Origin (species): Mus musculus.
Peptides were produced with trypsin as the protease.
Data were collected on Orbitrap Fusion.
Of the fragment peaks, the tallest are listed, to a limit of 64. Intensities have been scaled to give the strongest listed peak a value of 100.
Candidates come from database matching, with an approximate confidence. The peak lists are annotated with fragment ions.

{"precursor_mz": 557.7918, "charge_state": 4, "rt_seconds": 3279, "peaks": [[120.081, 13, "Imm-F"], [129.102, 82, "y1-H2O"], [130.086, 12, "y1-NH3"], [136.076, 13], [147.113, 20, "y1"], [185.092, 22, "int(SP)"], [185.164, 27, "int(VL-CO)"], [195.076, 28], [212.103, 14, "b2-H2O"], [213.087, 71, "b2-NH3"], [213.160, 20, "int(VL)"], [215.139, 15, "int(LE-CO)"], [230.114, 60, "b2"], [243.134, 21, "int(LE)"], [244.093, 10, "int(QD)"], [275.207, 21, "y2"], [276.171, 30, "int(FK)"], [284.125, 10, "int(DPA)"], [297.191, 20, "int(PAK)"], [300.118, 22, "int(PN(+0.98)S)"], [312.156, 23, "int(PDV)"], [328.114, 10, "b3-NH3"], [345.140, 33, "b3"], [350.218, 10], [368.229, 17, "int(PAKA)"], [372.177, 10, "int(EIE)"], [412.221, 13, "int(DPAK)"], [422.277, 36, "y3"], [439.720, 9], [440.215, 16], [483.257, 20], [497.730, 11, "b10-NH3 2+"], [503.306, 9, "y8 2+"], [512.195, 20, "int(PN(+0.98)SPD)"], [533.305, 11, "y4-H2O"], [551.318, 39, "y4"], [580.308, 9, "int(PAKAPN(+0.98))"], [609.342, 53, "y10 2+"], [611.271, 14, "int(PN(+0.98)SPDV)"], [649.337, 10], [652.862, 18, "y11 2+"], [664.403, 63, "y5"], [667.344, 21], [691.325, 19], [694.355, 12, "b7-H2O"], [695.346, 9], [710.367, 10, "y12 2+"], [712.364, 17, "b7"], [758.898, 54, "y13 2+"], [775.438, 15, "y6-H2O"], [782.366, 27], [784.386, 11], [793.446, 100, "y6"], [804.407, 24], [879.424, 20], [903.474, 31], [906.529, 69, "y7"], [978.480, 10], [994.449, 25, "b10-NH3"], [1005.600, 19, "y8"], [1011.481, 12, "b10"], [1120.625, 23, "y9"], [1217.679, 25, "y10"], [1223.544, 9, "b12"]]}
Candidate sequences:
1. TQDPAKAPN(+0.98)SPDVLEIEFKK: confident, 98%
Modifications: deamidation on N9 | Mass error: +0.4 ppm | Matched intensity: 82% | Bond coverage: 15 of 19 | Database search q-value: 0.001 | Order not shown by the fragments: T1-Q2, P4-A7